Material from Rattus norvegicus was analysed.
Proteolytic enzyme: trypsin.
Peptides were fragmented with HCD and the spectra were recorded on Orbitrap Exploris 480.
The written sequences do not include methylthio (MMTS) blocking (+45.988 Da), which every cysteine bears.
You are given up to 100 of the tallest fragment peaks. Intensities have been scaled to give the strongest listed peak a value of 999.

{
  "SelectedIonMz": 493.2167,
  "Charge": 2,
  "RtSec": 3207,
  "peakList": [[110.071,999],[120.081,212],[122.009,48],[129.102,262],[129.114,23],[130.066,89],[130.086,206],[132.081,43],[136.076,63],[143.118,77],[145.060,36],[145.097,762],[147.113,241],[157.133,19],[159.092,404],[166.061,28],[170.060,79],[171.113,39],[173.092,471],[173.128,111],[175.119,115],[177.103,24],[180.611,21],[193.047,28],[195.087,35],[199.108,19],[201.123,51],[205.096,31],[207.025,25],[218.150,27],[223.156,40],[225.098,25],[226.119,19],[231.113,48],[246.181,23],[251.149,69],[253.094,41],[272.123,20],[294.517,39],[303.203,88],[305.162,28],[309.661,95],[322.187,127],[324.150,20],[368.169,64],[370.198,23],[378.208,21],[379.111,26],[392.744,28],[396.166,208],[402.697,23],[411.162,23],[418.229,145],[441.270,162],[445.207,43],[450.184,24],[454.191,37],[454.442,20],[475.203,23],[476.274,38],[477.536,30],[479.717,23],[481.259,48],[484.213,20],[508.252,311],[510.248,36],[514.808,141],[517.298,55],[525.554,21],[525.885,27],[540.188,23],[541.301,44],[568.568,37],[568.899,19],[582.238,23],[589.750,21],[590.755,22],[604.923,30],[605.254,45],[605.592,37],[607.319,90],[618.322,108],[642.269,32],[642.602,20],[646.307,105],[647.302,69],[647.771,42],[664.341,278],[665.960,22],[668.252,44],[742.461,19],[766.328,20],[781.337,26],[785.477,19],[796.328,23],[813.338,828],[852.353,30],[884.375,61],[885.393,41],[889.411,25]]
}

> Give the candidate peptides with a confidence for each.
TACGVGEFR
Confidence: 0.99

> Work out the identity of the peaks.
120.081 [immonium F] | 129.114 [immonium R] | 145.097 [a2] | 173.092 [b2] | 175.119 [y1] | 305.162 [y2-NH3] | 322.187 [y2] | 379.111 [b4] | 484.213 [prec-H2O^2] | 508.252 [y4] | 607.319 [y5] | 664.341 [y6] | 813.338 [y7] | 884.375 [y8]

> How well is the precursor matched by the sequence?
The error is +3.2 ppm, given a calculated m/z of 493.2151.